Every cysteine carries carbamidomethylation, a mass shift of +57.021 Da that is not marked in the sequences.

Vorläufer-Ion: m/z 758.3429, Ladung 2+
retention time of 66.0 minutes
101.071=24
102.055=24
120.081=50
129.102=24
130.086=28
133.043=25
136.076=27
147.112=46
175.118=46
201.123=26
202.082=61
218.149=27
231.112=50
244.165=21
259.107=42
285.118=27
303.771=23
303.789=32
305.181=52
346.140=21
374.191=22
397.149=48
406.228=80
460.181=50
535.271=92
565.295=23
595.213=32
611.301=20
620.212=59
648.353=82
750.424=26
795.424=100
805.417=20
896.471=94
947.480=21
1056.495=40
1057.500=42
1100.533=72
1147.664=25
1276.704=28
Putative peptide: (-17.03)-QFSNCTFLETSAK (almost certain, 99%)
Elemental formula: C66H98N16O23S | Precursor error: +0.1 ppm | Bond coverage: 11 of 12 | Measured neutral mass: 1514.671 Da | Residues whose order the peaks leave open: Q1-F2
What each peak is:
147.112 y1
218.149 y2
305.181 y3
406.228 y4
535.271 y5
648.353 y6
795.424 y7
896.471 y8
1056.495 y9
259.107 b2
346.140 b3
460.181 b4
620.212 b5
129.102 y1-H2O
130.086 y1-NH3
201.123 y2-NH3
231.112 a2
202.082 int. SN
101.071 imm(Q)
102.055 imm(E)
120.081 imm(F)
133.043 imm(C(cam))
1057.500 y9 13C

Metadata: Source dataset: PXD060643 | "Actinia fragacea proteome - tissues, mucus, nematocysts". This sample is of Actinia fragacea origin. Recorded for this sample: material: nematocysts; extract: SDT buffer protein extract, trypsin digest. The digest was prepared with trypsin. The mass spectrometer was Q Exactive HF.